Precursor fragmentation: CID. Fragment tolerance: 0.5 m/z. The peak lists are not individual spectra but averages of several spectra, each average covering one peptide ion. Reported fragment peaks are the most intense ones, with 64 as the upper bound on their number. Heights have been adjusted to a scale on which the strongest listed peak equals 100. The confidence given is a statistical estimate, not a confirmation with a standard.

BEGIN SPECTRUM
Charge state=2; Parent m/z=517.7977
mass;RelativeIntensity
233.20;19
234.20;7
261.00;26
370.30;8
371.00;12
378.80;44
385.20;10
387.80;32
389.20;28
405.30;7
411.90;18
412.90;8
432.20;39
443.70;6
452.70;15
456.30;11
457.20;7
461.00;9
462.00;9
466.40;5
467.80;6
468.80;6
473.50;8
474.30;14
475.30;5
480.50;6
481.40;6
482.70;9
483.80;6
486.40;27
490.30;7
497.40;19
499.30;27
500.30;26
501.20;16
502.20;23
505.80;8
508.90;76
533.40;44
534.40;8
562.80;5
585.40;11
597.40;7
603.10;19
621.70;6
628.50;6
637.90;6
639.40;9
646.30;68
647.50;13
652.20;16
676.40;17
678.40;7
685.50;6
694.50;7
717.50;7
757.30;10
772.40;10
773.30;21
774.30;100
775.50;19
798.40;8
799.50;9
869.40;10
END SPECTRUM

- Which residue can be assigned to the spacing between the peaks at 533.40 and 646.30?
  The match is leucine or isoleucine (L/I): gap 112.90, residue mass 113.08.

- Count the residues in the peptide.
  The peptide has 9 residues.

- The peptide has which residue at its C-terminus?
  K (lysine).

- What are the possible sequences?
  LFQLTPTSK 99%

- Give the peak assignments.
  233.20 a(2) | 261.00 b(2) | 371.00 b(3)-H2O | 378.80 y(7)-H2O++ | 387.80 y(7)++ | 389.20 b(3) | 432.20 y(4) | 502.20 b(4) | 508.90 precursor-H2O++ | 533.40 y(5) | 534.40 y(5) iso1 | 585.40 b(5)-H2O | 603.10 b(5) | 646.30 y(6) | 757.30 y(7)-NH3 | 774.30 y(7)

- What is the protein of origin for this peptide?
  Probable cation-transporting ATPase C1672.11c (SPCC1672.11c, O74431), residues 1244 to 1252.

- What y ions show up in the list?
  y4, y5, y6 and y7.